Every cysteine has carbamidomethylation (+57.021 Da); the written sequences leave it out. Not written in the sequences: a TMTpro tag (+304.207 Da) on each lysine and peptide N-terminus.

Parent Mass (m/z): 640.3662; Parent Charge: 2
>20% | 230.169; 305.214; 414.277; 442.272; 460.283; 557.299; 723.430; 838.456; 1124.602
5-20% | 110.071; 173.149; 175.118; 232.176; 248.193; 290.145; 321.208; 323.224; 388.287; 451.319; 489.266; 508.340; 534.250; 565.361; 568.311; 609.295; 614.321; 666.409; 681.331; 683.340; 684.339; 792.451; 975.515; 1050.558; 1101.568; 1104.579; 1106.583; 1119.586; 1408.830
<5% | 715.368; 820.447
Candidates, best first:
#1 HGGTDGK | 0.75
Precursor neutral mass: 1278.718 Da
Interpreted peaks: 838.456 (y6), 442.272 (b1), 414.277 (a1), 305.214 (cleaved tag), 451.319 (y1), 508.340 (y2), 110.071 (imm H), 820.447 (y6-H2O)

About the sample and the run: Source species: Mus musculus. Sample details: material: chondrocytes; extract: total protein (unenriched); fraction: 12. enzyme=trypsin. The data come from Orbitrap Fusion Lumos.